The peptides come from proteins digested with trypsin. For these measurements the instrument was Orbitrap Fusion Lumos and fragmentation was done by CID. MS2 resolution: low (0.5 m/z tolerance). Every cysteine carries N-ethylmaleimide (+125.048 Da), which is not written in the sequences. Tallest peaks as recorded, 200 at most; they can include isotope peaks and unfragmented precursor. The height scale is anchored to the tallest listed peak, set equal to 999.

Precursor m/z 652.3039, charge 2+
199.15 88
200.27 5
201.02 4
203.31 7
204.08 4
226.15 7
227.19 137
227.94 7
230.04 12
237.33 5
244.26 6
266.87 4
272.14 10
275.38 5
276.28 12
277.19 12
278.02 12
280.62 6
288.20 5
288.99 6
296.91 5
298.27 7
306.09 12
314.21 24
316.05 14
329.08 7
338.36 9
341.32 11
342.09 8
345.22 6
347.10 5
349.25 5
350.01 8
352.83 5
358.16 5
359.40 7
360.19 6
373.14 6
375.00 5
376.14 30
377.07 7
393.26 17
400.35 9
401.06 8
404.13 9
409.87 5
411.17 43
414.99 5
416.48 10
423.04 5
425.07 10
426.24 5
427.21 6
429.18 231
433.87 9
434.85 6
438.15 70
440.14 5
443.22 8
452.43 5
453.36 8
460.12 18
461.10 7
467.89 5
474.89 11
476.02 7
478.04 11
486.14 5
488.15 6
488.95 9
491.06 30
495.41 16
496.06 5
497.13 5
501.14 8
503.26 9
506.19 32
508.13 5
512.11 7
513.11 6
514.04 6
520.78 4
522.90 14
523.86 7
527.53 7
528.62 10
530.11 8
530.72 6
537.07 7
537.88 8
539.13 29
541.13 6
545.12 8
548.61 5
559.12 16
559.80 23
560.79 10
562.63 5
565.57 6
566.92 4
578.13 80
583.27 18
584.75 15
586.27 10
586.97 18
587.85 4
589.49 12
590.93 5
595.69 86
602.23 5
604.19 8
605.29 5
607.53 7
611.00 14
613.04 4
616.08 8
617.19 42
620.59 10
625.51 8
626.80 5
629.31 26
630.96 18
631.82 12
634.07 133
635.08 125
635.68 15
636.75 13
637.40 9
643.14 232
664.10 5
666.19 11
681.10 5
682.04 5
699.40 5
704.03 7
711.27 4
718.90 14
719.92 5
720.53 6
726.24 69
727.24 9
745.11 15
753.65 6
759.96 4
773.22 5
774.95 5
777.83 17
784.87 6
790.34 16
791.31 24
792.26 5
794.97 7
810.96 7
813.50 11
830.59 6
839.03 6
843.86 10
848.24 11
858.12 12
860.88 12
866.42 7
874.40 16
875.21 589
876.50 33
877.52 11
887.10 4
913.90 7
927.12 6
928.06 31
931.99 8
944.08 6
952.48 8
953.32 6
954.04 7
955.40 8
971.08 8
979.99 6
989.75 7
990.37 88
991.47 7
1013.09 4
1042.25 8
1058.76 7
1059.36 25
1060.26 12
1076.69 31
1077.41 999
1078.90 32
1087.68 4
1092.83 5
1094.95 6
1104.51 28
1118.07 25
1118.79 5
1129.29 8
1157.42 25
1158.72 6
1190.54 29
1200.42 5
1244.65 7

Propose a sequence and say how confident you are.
{"ILSDPEASDNDK": 0.99}

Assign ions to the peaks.
199.15,a2
227.19,b2
314.21,b3
376.14,y3
377.07,y3 iso1
411.17,b4-H2O
429.18,b4
438.15,y8^2
491.06,y4
539.13,y10^2
578.13,y5
595.69,y11^2
643.14,precursor-H2O^2
726.24,b7
727.24,b7 iso1
875.21,y8
990.37,y9
991.47,y9 iso1
1059.36,y10-H2O
1060.26,y10-H2O iso1
1077.41,y10
1157.42,b11
1190.54,y11

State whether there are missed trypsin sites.
It has none.

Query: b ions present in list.
b2, b3, b4, b7 and b11.